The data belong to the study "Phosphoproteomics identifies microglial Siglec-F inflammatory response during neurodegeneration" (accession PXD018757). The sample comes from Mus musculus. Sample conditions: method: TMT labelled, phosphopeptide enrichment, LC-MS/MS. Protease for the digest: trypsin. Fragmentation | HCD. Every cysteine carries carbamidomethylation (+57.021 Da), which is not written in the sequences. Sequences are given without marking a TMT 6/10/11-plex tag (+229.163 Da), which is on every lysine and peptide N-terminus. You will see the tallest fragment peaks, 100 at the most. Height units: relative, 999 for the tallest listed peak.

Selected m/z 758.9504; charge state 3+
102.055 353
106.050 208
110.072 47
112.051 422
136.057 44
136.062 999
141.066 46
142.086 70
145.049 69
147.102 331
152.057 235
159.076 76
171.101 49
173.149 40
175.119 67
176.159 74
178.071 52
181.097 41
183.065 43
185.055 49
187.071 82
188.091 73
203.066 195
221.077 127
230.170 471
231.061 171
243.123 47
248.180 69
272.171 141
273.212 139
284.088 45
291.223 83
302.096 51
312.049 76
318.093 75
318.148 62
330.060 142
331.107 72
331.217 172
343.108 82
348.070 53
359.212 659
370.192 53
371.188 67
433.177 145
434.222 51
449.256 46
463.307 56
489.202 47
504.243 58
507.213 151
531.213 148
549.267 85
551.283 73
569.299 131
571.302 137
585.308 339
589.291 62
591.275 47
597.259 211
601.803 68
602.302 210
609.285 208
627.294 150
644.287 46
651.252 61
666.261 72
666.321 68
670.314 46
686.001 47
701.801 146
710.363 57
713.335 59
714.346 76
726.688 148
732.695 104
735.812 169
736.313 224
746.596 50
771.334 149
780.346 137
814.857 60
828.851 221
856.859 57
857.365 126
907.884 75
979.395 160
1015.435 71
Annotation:
  106.050 y1+
  221.077 y2+
  359.212 b1+
  585.308 b3+
  714.346 b4+
  1015.435 b7+
  203.066 y2-H2O+
  318.093 y3-H2O+
  735.812 b11-H3PO4++
  771.334 b12-H3PO4++
  856.859 b14-H3PO4++
  331.217 a1+
  284.088 internal GED-H2O
  302.096 internal GED
  102.055 imm(E)
  230.170 whole tag
  736.313 b11-H3PO4++ 13C
Peptide candidates:
* EPEEGEDDRDS(ph)ANGEDDS, 99%
Modified residues: phosphorylation on S11
Chemical formula: C81[13C]4H129N23[15N]O47P
Calculated mass: 2273.8284 Da
Precursor error: +0.4 ppm
Intensity explained: 30%
Backbone bonds with an ion: 6 of 17
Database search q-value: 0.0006
Order not shown by the fragments: P2-E3, G5-D7, D8-D16